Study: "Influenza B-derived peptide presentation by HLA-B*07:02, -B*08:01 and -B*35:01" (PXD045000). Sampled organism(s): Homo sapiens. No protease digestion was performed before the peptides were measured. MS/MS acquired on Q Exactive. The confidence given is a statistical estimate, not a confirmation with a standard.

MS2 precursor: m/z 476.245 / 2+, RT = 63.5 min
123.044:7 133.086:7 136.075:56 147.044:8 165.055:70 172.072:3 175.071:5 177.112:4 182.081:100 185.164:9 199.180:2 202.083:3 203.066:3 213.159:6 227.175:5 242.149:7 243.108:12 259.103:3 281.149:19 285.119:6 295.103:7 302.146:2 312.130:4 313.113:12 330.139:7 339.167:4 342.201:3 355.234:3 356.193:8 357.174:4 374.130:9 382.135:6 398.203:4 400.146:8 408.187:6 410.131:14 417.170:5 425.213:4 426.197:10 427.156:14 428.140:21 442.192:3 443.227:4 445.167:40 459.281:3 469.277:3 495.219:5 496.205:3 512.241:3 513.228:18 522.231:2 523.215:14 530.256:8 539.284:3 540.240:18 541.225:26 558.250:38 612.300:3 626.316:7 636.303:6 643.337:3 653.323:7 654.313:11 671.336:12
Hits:
1. DSNGAILVY 99%
Modifications: none
Theoretical neutral mass: 950.4709 Da
Bond coverage: 6 of 8
Source protein: Ras-related protein Rab-21 (RAB21, Q9UL25)
Residues: 91-99
Species: Homo sapiens
Assigned peaks: 182.081: y1, 136.075: Imm-Y, 445.167: b5, 558.250: b6, 541.225: b6-17, 428.140: b5-17, 281.149: y2, 540.240: b6-18, 427.156: b5-18, 671.336: b7, 243.108: NGA internal, 654.313: b7-17, 185.164: LV-28 internal, 374.130: b4, 356.193: NGAI internal, 530.256: a6, 242.149: GAI internal, 330.139: SNGA internal, 653.323: b7-18, 213.159: LV internal, 175.071: a2, 417.170: a5, 227.175: IL internal, 259.103: SNG internal, 355.234: GAIL internal, 172.072: NG internal, 643.337: a7, 202.083: SN internal, 203.066: b2, 199.180: IL-28 internal